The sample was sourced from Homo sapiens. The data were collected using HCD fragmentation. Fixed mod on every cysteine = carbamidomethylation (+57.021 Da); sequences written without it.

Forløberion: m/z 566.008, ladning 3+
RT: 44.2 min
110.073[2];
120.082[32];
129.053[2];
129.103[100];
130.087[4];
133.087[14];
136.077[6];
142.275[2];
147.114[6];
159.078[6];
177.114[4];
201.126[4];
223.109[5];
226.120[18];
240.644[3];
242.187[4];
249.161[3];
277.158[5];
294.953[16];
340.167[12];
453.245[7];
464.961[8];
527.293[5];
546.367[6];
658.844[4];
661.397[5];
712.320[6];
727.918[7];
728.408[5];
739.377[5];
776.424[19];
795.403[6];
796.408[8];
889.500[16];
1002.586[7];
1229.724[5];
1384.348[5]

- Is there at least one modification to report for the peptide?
  No modifications to list.

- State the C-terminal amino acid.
  Lysine (K)

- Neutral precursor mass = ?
  With 1.00728 as the proton mass, (m/z − 1.00728) × 3 = 1695.002 Da.

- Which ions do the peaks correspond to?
  129.103  y1-H2O
130.087  y1-NH3
147.114  y1
201.126  y4-NH3(2+)
242.187  b2
340.167  internal-PQN
546.367  y5
661.397  y6
727.918  y13(2+)
776.424  y7
889.500  y8
1002.586  y9
1229.724  y11

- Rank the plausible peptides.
  LKPQNLLIDDKGTIK
Estimated probability: 0.99
Close rivals: -

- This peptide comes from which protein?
  Cyclin-dependent kinase 1 (CDK1, P06493), residues 129 to 143.